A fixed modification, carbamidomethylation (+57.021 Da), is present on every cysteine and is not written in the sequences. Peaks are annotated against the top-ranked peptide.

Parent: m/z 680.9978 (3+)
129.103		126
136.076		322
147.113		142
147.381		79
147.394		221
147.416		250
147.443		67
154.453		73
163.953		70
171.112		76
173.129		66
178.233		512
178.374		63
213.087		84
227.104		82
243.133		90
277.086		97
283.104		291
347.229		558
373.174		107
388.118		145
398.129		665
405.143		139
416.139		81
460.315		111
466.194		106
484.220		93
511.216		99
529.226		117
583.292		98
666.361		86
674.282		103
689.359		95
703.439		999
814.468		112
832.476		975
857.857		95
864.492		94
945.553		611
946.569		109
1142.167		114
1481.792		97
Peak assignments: 129.10 is y1-H2O, 136.08 is Imm-Y, 147.11 is y1, 243.13 is internal-IE, 277.09 is internal-EM(ox), 283.10 is b3-H2O, 347.23 is y3, 373.17 is internal-ESGV, 398.13 is b4-H2O, 405.14 is internal-QEM(ox), 416.14 is b4, 460.32 is y4, 511.22 is b5-H2O, 529.23 is b5, 674.28 is b6-H2O, 703.44 is y7, 814.47 is y8-H2O, 832.48 is y8, 945.55 is y9
Rank 1: EGNDLYQEM(ox)IESGVISLK
Assignment confidence: probable
Modifications: oxidation on M9
Elemental formula: C87H141N21O33S
Backbone bonds with an ion: 8 of 17
Residues whose order the peaks leave open: E1-D4, Y6-M9, S12-V14, S16-L17

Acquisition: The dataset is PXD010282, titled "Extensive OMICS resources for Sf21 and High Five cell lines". The study covers Spodoptera frugiperda and Trichoplusia ni. Sample conditions: strain: High Five; material: cells; extract: tryptic peptides, high pH reversed-phase prefractionated; method: MaxQuant Andromeda peak list, HCD FTMS. Proteins were subjected to digestion with trypsin. These are deconvoluted peaks, so an ion of higher charge, the precursor included, can appear at its 1+ m/z.